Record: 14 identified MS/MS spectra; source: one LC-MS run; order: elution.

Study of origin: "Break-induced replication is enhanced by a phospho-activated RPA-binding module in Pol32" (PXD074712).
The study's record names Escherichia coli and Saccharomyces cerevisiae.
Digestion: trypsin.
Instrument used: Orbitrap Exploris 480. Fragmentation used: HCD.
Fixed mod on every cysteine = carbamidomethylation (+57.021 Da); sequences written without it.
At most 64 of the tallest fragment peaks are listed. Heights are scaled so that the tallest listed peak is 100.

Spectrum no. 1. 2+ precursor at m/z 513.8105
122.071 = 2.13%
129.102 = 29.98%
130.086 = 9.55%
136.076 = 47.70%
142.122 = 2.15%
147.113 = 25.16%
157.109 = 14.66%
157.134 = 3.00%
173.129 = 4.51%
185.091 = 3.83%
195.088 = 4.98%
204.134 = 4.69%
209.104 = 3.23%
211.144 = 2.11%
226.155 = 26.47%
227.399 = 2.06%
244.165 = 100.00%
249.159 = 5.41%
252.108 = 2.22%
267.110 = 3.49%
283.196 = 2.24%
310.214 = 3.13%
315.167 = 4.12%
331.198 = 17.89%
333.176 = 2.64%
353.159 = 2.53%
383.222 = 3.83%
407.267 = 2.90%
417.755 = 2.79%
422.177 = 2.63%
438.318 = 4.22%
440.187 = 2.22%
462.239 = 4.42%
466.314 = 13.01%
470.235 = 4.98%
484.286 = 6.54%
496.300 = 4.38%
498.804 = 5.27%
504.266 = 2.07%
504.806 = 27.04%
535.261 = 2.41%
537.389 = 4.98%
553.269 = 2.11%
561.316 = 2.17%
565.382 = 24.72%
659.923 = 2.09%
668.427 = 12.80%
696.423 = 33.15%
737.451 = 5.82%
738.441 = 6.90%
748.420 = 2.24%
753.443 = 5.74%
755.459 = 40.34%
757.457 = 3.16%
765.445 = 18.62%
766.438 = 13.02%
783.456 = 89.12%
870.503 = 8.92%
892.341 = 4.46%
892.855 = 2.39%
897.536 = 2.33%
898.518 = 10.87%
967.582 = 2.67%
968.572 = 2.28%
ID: RPLVVMSPK
Confidence: 99%
Elemental formula: C46H83N13O11S
Mass error: +0.9 ppm
Bond coverage: 5 of 8
Stretches of unproven order: R1-V4
Ions assigned: y1-H2O+ at 129.10, y1-NH3+ at 130.09, y1+ at 147.11, internal SP at 185.09, internal PL at 211.14, y2-H2O+ at 226.16, y2+ at 244.17, b5++ at 283.20, internal PLV at 310.21, y3+ at 331.20, b7-H2O++ at 383.22, a4+ at 438.32, y4+ at 462.24, b4+ at 466.31, prec-H2O++ at 504.81, a5+ at 537.39, b5+ at 565.38, a6+ at 668.43, b6+ at 696.42, a7+ at 755.46, b7-H2O+ at 765.45, b7+ at 783.46

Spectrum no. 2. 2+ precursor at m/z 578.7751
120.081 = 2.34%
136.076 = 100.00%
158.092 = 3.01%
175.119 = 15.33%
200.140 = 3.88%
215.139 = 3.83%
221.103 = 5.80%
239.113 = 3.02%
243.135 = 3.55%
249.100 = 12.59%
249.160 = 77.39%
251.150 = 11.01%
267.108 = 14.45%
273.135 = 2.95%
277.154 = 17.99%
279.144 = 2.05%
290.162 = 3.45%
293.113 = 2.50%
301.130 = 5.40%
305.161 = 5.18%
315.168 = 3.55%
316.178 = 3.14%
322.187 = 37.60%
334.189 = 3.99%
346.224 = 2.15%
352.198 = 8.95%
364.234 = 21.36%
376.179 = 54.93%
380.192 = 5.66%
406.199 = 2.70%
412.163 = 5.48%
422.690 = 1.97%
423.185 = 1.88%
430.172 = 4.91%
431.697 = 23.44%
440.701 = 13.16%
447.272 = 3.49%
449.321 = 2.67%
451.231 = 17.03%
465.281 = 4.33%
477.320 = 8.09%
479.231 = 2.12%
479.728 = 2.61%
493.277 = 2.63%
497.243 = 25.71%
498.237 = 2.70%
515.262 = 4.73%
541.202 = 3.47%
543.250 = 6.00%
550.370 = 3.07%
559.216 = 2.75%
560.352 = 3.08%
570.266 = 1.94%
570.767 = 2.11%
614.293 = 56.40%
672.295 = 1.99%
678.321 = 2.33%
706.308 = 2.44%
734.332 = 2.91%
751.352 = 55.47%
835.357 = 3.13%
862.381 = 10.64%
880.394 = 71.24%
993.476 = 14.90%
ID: YLEHYEFR
Confidence: 99%
Elemental formula: C55H73N13O15
Mass error: +0.6 ppm
Bond coverage: 7 of 7
Stretches of unproven order: none
Ions assigned: immonium F at 120.08, immonium Y at 136.08, y1-NH3+ at 158.09, y1+ at 175.12, internal LE-CO at 215.14, internal EH-CO at 239.11, internal LE at 243.14, internal EH-H2O at 249.10, a2+ at 249.16, internal EH at 267.11, internal HY-CO at 273.14, b2+ at 277.15, internal YE at 293.11, internal HY at 301.13, y2-NH3+ at 305.16, y2+ at 322.19, y5++ at 376.18, internal LEH at 380.19, b3+ at 406.20, internal EHY-H2O at 412.16, internal EHY at 430.17, y6-H2O++ at 431.70, y6++ at 440.70, y3+ at 451.23, y7++ at 497.24, a4+ at 515.26, b4+ at 543.25, internal EHYE at 559.22, prec-NH3++ at 570.27, prec-NH3++ 13C at 570.77, y4+ at 614.29, y5-NH3+ at 734.33, y5+ at 751.35, b6+ at 835.36, y6-H2O+ at 862.38, y6+ at 880.39, y7+ at 993.48

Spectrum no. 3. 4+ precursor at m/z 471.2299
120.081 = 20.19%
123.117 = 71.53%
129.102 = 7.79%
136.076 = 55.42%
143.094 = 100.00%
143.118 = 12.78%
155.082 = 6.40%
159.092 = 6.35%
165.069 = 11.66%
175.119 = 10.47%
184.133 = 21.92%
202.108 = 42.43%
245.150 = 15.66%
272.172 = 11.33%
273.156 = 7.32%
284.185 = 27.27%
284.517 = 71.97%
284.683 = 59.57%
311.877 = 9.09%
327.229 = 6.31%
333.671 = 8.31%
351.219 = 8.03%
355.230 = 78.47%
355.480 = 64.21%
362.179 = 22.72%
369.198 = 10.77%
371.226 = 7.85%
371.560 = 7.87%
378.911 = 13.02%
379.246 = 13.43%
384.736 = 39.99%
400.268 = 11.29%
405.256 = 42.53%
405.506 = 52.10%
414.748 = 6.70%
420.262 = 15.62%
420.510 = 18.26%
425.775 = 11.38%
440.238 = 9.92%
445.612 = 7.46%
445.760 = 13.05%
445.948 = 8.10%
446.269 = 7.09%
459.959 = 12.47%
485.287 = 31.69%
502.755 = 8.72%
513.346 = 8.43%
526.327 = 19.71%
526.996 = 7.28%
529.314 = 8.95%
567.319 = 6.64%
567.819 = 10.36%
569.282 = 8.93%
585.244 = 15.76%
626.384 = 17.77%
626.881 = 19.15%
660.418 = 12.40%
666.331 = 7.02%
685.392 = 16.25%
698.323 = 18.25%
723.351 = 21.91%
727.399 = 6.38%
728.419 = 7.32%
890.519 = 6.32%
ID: GQHFDIYQGIGPEAGHR
Confidence: 99%
Elemental formula: C83H120N26O25
Mass error: -0.7 ppm
Bond coverage: 8 of 16
Stretches of unproven order: G1-D5, Y7-I10, G15-H16
Ions assigned: immonium F at 120.08, immonium Y at 136.08, y1+ at 175.12, y6++ at 333.67, y7++ at 362.18, y3+ at 369.20, y4+ at 440.24, y10-NH3++ at 502.76, y5+ at 569.28, b5+ at 585.24, y6+ at 666.33, b6+ at 698.32, y7+ at 723.35

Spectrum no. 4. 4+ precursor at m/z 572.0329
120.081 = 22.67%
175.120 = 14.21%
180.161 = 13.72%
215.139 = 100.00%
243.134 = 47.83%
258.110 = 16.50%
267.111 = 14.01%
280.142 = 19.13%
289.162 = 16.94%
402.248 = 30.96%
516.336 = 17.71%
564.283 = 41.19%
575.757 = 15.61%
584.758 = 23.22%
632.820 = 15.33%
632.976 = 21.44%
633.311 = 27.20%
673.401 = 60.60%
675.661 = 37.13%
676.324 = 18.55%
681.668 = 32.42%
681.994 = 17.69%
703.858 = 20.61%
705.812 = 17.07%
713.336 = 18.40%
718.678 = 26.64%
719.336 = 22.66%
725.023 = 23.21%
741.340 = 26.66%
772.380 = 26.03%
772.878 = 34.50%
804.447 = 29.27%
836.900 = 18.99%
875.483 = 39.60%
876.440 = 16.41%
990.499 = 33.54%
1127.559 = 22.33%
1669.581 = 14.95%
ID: LEEQLEHAAHHDAMTGLLNR
Confidence: 99%
Elemental formula: C96H153N31O32S
Mass error: +0.3 ppm
Bond coverage: 13 of 19
Stretches of unproven order: L1-E2, E3-L5, T15-L17
Ions assigned: y1+ at 175.12, a2+ at 215.14, b2+ at 243.13, internal EQ at 258.11, internal EH at 267.11, internal HAA at 280.14, y2+ at 289.16, y3+ at 402.25, y10++ at 564.28, y11++ at 632.82, y6+ at 673.40, y18+++ at 681.67, y13++ at 703.86, b12++ at 705.81, b13++ at 741.34, y14++ at 772.38, y14++ 13C at 772.88, y7+ at 804.45, y15++ at 836.90, y8+ at 875.48, y9+ at 990.50, y10+ at 1127.56

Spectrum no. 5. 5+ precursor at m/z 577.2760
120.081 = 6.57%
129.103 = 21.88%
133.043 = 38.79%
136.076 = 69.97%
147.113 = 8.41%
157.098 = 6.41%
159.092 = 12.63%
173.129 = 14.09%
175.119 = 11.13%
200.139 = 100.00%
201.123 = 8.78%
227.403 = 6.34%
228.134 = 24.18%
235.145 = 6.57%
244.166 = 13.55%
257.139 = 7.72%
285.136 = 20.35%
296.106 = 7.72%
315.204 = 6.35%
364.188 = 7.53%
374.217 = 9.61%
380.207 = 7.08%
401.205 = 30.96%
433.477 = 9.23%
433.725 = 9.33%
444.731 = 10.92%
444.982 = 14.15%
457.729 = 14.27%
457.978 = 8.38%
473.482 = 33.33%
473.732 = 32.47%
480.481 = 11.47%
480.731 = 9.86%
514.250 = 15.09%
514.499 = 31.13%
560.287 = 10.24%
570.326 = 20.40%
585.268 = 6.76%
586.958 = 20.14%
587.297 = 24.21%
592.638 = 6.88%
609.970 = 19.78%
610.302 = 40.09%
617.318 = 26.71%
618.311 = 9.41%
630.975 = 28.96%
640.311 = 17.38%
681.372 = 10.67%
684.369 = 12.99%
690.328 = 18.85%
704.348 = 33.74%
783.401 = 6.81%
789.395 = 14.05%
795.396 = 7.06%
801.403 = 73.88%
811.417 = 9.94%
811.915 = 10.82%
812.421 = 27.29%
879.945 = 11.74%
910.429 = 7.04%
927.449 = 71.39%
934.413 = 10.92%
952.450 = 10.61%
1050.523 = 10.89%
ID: HFLKPWEPVRDESHCYPSGWQAR
Confidence: 90%
Elemental formula: C131H184N38O35S
Mass error: -2.5 ppm
Bond coverage: 9 of 22
Stretches of unproven order: H1-F2, L3-S13, G19-W20, Q21-A22
Ions assigned: immonium F at 120.08, immonium C(cam) at 133.04, immonium Y at 136.08, immonium W at 159.09, y1+ at 175.12, a2+ at 257.14, b2+ at 285.14, y3+ at 374.22, b3-H2O+ at 380.21, y7++ at 401.21, y8-H2O++ at 473.73, b14+++ at 586.96, b14+++ 13C at 587.30, y5+ at 617.32, b15+++ at 640.31, y6+ at 704.35, y7-H2O+ at 783.40, y7+ at 801.40, b13++ at 811.42, b13++ 13C at 811.92, b14++ at 879.95

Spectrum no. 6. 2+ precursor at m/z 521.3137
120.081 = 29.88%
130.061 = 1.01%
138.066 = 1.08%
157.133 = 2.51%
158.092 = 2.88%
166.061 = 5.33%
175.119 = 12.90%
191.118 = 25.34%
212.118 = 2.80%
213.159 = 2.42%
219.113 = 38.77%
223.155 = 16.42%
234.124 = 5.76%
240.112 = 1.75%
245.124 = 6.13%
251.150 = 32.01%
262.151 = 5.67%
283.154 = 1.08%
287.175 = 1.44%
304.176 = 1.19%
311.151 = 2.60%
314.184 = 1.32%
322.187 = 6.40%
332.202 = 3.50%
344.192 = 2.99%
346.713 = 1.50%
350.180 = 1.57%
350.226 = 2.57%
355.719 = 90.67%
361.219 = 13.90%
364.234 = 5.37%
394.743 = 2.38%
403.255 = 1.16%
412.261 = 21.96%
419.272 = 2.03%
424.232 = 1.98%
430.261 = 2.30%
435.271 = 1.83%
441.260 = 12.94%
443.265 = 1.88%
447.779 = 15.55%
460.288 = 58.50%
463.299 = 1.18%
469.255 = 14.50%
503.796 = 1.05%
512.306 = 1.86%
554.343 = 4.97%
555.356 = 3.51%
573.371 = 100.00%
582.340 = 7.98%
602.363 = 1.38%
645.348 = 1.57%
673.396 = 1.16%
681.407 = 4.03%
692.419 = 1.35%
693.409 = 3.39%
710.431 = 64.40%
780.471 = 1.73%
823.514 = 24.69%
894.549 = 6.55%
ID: FALHLVVSR
Confidence: 99%
Elemental formula: C49H80N14O11
Mass error: -0.2 ppm
Bond coverage: 8 of 8
Stretches of unproven order: none
Ions assigned: immonium F at 120.08, y1-NH3+ at 158.09, y1+ at 175.12, a2+ at 191.12, internal LV at 213.16, b2+ at 219.11, internal LH-CO at 223.16, y2-NH3+ at 245.12, internal LH at 251.15, y2+ at 262.15, b3-H2O+ at 314.18, internal ALH at 322.19, y3-NH3+ at 344.19, y6-H2O++ at 346.71, y6++ at 355.72, y3+ at 361.22, internal LHL at 364.23, y7-H2O++ at 403.26, y7++ at 412.26, internal ALHL at 435.27, a4+ at 441.26, y4-NH3+ at 443.27, y8++ at 447.78, y4+ at 460.29, internal LHLV at 463.30, b4+ at 469.26, prec-H2O++ at 512.31, a5+ at 554.34, y5-H2O+ at 555.36, y5+ at 573.37, b5+ at 582.34, b6+ at 681.41, y6-H2O+ at 692.42, y6-NH3+ at 693.41, y6+ at 710.43, b7+ at 780.47, y7+ at 823.51, y8+ at 894.55

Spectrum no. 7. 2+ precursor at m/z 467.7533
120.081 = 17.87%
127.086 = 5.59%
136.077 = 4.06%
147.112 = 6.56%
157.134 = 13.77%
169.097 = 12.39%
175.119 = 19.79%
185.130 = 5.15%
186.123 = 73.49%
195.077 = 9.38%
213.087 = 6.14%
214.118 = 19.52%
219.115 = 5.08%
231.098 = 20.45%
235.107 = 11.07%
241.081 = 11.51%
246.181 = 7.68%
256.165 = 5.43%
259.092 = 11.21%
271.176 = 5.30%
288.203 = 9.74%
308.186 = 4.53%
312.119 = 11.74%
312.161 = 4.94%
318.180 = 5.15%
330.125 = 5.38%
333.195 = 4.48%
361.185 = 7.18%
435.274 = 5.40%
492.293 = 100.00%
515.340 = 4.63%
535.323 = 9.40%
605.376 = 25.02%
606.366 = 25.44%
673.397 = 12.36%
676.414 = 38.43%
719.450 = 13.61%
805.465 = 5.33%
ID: EEAIGFIR
Confidence: 99%
Elemental formula: C42H67N11O13
Mass error: +0.1 ppm
Bond coverage: 7 of 7
Stretches of unproven order: none
Ions assigned: immonium F at 120.08, internal AI-CO at 157.13, y1+ at 175.12, internal AI at 185.13, a2+ at 231.10, b2-H2O+ at 241.08, b2+ at 259.09, y2-NH3+ at 271.18, y2+ at 288.20, b3-H2O+ at 312.12, internal IGF at 318.18, b3+ at 330.13, y3+ at 435.27, y4+ at 492.29, y5+ at 605.38, y6+ at 676.41, y7+ at 805.47

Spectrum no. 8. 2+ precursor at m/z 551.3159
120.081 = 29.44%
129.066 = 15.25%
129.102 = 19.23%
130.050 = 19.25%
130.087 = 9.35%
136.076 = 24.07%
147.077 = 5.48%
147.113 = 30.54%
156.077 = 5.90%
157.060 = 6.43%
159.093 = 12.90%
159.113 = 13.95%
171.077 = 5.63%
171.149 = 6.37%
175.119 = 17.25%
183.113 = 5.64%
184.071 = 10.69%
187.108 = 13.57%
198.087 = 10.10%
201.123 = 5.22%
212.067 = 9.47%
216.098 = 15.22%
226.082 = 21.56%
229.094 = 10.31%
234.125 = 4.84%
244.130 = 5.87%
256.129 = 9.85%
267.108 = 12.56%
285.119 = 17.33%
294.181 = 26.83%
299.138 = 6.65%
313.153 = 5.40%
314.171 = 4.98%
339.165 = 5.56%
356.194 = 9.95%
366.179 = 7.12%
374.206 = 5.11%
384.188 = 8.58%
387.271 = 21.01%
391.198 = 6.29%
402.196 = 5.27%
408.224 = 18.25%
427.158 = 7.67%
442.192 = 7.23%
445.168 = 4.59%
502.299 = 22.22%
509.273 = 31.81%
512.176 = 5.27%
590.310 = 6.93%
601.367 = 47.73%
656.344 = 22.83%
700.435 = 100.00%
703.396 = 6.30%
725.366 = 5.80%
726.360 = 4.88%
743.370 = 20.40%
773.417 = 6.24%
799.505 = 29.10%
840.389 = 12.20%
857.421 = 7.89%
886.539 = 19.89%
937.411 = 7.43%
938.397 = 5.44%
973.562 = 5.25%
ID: AGSSVVVDVLR
Confidence: 99%
Elemental formula: C47H84N14O16
Mass error: -1.6 ppm
Bond coverage: 8 of 10
Stretches of unproven order: A1-G2, V9-L10
Ions assigned: b2+ at 129.07, y1+ at 175.12, b3-H2O+ at 198.09, b3+ at 216.10, b4-H2O+ at 285.12, internal VVD at 314.17, a5+ at 374.21, b5-H2O+ at 384.19, y3+ at 387.27, b5+ at 402.20, y4+ at 502.30, y5+ at 601.37, y6+ at 700.44, y7+ at 799.51, y8+ at 886.54, y9+ at 973.56

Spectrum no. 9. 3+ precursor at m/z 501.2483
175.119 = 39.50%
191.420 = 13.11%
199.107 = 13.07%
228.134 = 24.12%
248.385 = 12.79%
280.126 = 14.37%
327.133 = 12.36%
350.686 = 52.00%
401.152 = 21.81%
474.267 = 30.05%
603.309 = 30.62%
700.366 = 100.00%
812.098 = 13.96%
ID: LNVETNMPEALDR
Confidence: 90%
Elemental formula: C62H104N18O23S
Mass error: -0.8 ppm
Bond coverage: 5 of 12
Stretches of unproven order: L1-N2, V3-M7, A10-D12
Ions assigned: y1+ at 175.12, b2+ at 228.13, y6++ at 350.69, y4+ at 474.27, y5+ at 603.31, y6+ at 700.37

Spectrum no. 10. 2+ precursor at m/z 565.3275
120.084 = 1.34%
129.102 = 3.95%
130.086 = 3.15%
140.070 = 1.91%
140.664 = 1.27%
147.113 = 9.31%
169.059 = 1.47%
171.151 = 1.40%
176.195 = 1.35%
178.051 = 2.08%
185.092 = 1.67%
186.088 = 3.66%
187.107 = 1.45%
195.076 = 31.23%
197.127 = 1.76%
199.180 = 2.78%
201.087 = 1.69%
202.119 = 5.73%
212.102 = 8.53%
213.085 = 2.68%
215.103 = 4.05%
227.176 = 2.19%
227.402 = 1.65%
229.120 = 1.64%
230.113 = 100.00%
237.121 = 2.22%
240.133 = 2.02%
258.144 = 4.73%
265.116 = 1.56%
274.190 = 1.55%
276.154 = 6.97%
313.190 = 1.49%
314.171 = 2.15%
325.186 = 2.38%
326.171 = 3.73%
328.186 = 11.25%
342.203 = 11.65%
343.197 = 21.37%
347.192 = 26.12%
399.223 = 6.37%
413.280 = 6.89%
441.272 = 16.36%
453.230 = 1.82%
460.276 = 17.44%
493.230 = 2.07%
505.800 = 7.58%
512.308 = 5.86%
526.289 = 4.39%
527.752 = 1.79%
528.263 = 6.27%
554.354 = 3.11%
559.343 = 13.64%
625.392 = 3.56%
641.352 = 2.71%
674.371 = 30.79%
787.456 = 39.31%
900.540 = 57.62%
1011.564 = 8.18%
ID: TQLIDVIAEK
Confidence: 99%
Elemental formula: C50H88N12O17
Mass error: +1.2 ppm
Bond coverage: 8 of 9
Stretches of unproven order: T1-Q2
Ions assigned: y1-H2O+ at 129.10, y1-NH3+ at 130.09, y1+ at 147.11, internal DV-CO at 187.11, internal LI-CO at 199.18, internal AE at 201.09, a2+ at 202.12, b2-H2O+ at 212.10, b2-NH3+ at 213.09, internal DV at 215.10, internal LI at 227.18, internal ID at 229.12, b2+ at 230.11, y2-H2O+ at 258.14, y2+ at 276.15, internal IAE at 314.17, b3-H2O+ at 325.19, b3-NH3+ at 326.17, internal IDV at 328.19, internal LID at 342.20, b3+ at 343.20, y3+ at 347.19, internal DVIA at 399.22, internal LIDV at 441.27, y4+ at 460.28, y9-H2O++ at 505.80, y5+ at 559.34, y6+ at 674.37, y7+ at 787.46, y8+ at 900.54, y9-NH3+ at 1011.56

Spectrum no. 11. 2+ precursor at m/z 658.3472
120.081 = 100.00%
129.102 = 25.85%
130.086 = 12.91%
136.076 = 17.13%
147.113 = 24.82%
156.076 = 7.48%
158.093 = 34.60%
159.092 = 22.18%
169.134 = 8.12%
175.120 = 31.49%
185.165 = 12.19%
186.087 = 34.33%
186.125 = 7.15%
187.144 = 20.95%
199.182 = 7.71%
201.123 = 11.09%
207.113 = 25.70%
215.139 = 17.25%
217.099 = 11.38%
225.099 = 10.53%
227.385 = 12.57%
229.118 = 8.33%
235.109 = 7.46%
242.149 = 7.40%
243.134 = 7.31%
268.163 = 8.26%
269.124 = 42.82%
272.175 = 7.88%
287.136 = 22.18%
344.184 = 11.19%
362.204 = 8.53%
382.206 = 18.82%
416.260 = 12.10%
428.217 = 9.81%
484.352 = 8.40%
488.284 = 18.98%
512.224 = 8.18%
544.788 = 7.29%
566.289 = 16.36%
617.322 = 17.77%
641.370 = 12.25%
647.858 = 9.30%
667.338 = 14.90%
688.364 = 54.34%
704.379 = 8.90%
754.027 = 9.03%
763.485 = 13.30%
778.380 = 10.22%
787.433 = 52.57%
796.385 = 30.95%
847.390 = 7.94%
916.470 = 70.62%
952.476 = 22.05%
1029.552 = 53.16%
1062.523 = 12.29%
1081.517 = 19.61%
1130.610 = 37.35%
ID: NATLEVAEALER
Confidence: 99%
Elemental formula: C55H94N16O21
Mass error: +1.4 ppm
Bond coverage: 8 of 11
Stretches of unproven order: N1-A2, A9-E11
Ions assigned: a2+ at 158.09, y1+ at 175.12, b2+ at 186.09, internal TL-CO at 187.14, internal EV-CO at 201.12, internal TL at 215.14, internal EV at 229.12, internal LE at 243.13, b3-H2O+ at 269.12, b3+ at 287.14, internal TLE at 344.18, b4-H2O+ at 382.21, y4+ at 488.28, y5+ at 617.32, y6+ at 688.36, y7+ at 787.43, y8+ at 916.47, y9+ at 1029.55, y10+ at 1130.61

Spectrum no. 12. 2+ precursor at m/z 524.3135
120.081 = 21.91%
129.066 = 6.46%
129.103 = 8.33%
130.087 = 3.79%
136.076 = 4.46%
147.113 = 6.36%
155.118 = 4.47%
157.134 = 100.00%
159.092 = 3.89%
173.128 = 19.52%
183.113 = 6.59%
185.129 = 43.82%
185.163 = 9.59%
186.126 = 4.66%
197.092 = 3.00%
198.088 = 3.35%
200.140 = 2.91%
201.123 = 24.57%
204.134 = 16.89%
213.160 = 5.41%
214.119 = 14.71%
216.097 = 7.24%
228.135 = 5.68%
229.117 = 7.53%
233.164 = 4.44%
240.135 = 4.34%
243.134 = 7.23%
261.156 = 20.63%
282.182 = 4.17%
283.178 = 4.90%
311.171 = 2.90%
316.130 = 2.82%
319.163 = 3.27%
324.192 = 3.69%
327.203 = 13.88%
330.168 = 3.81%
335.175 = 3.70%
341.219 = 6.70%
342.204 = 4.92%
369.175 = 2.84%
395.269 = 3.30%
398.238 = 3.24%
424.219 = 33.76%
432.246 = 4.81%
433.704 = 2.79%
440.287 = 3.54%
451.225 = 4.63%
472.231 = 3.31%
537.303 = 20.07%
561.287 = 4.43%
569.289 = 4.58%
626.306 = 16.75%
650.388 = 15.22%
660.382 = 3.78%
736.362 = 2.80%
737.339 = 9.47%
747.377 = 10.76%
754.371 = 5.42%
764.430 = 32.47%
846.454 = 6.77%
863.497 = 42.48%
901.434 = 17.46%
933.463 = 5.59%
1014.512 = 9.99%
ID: AIVNLLYGGK
Confidence: 99%
Elemental formula: C49H82N12O13
Mass error: +0.0 ppm
Bond coverage: 8 of 9
Stretches of unproven order: A1-I2
Ions assigned: y1-H2O+ at 129.10, y1-NH3+ at 130.09, immonium Y at 136.08, y1+ at 147.11, a2+ at 157.13, b2+ at 185.13, internal IV-CO at 185.16, internal NL-CO at 200.14, y2+ at 204.13, internal IV at 213.16, internal VN at 214.12, internal NL at 228.14, y3+ at 261.16, internal IVN at 327.20, internal NLL at 341.22, b4+ at 398.24, y4+ at 424.22, internal IVNL at 440.29, y5+ at 537.30, y6+ at 650.39, y7+ at 764.43, y8+ at 863.50

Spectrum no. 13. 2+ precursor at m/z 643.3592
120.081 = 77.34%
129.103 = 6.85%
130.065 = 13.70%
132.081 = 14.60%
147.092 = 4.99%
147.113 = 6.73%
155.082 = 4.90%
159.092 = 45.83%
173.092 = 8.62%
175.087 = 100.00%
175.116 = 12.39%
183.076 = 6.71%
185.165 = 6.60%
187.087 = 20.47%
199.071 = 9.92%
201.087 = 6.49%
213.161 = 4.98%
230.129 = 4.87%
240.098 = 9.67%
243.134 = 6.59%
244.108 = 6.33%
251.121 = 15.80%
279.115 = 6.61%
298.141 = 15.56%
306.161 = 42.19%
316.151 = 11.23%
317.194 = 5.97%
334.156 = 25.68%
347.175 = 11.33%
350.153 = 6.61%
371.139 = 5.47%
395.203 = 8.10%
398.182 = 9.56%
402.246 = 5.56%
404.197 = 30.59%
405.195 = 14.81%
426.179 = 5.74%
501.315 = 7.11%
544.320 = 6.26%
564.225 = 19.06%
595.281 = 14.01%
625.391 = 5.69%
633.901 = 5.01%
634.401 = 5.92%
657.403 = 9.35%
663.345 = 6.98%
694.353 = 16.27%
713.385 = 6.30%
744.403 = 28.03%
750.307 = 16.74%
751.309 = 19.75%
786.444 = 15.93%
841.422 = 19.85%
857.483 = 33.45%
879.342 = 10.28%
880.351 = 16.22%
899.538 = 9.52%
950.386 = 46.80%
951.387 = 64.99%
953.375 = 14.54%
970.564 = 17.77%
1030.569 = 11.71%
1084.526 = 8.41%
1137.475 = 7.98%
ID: ESVILNEVLNR
Confidence: 90%
Elemental formula: C55H96N16O19
Mass error: +0.1 ppm
Bond coverage: 6 of 10
Stretches of unproven order: E1-V3, N6-E7, L9-N10
Ions assigned: y1+ at 175.12, b2-H2O+ at 199.07, b3-H2O+ at 298.14, b3+ at 316.15, y3+ at 402.25, y4+ at 501.32, y6+ at 744.40, y7+ at 857.48, y8+ at 970.56
Likely interfering peptide: EQMLELLQQR, charge 2, m/z 644.34; its peaks: y4+ at 544.32, y5+ at 657.40, y6+ at 786.44, y7+ at 899.54, y8+ at 1030.57

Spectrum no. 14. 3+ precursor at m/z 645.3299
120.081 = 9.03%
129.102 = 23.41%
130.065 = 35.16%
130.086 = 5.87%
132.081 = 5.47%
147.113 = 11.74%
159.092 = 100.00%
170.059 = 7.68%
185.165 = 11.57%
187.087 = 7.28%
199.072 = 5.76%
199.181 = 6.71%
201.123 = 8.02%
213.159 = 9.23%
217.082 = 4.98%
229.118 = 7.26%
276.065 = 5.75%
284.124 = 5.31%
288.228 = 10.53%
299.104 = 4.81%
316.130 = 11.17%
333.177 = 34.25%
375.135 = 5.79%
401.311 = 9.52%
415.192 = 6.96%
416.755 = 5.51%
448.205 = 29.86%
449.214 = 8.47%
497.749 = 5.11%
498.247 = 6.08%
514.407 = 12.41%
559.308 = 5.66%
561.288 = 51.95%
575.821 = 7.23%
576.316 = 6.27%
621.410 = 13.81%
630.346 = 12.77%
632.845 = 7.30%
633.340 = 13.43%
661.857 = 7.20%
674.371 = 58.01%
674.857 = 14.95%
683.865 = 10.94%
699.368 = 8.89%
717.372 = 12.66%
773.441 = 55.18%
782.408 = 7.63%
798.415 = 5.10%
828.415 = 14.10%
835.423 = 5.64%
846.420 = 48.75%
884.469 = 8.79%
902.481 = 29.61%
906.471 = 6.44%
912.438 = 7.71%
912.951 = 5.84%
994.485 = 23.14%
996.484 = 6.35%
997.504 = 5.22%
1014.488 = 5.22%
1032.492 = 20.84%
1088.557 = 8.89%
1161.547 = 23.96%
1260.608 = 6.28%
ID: KLTTDASEWEVLLDGEK
Confidence: 99%
Elemental formula: C85H136N20O31
Mass error: -0.1 ppm
Bond coverage: 11 of 16
Stretches of unproven order: K1-D5, G15-E16
Ions assigned: y1-H2O+ at 129.10, y1-NH3+ at 130.09, y1+ at 147.11, immonium W at 159.09, internal VL-CO at 185.17, internal TD-H2O at 199.07, internal EV-CO at 201.12, internal VL at 213.16, internal TD at 217.08, internal EV at 229.12, internal EW at 316.13, y3+ at 333.18, y4+ at 448.21, b5+ at 559.31, y5+ at 561.29, b6+ at 630.35, y6+ at 674.37, b7-H2O+ at 699.37, b7+ at 717.37, y7+ at 773.44, b8-H2O+ at 828.42, b8+ at 846.42, y8-H2O+ at 884.47, y8+ at 902.48, b9-H2O+ at 1014.49, b9+ at 1032.49, y9+ at 1088.56, b10+ at 1161.55, b11+ at 1260.61